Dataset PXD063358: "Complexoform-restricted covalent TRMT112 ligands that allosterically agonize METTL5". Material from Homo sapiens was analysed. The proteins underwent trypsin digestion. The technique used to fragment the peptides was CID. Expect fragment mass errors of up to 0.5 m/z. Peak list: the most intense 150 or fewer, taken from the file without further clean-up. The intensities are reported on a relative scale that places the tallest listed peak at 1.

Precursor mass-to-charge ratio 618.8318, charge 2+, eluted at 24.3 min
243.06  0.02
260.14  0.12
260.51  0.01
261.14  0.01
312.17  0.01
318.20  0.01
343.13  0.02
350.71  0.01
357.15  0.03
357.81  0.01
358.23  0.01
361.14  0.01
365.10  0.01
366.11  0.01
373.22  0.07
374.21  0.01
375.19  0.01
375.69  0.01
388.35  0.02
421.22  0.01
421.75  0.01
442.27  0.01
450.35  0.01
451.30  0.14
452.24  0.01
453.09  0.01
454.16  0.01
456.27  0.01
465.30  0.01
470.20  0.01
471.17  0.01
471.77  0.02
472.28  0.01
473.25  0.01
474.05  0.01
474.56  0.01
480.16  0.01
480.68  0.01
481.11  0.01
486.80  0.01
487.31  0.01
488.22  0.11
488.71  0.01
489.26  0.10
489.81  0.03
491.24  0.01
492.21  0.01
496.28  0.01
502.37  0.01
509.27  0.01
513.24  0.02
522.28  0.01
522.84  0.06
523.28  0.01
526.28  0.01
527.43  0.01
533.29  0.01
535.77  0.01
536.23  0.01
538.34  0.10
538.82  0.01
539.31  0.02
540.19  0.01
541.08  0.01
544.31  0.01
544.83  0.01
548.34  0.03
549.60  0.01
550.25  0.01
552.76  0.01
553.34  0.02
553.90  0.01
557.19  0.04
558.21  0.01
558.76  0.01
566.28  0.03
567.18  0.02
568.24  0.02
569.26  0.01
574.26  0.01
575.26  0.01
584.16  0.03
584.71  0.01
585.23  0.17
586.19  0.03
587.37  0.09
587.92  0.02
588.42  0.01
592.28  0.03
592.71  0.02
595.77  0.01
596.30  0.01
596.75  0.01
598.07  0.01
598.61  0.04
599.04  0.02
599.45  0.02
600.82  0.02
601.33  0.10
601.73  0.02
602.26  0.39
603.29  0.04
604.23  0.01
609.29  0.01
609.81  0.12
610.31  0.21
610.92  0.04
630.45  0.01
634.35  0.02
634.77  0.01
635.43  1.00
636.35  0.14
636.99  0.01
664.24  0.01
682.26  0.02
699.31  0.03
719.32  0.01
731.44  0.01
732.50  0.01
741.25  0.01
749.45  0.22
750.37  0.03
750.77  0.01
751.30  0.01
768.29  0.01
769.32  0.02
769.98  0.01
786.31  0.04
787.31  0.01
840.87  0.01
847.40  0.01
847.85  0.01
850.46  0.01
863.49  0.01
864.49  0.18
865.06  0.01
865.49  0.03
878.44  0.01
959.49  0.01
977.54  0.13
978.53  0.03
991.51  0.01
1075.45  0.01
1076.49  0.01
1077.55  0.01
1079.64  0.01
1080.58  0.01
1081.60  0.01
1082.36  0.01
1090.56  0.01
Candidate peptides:
1. MQLDNPSK(tmtpro)	99%
PTMs: a TMTpro tag on K8
Molecular formula: C46[13C]7H90N12[15N]2O17S
Calculated mass: 1235.6505 Da
Error: -1.1 ppm
Share of listed intensity explained: 62%
From protein: Acetyl-CoA carboxylase 1 (ACACA, Q13085)
Protein positions: 818-825
Observed mass: 1235.649 Da
Labelled peaks:
260.14,b2
373.22,b3
374.21,b3 isotope
451.30,y1
452.24,y1 isotope
488.22,b4
538.34,y2
584.16,b5-H2O
585.23,b5-NH3
586.19,b5-NH3 isotope
602.26,b5
603.29,b5 isotope
609.81,prec-H2O 2+
635.43,y3
636.35,y3 isotope
682.26,b6-NH3
699.31,b6
749.45,y4
750.37,y4 isotope
786.31,b7
787.31,b7 isotope
864.49,y5
977.54,y6
978.53,y6 isotope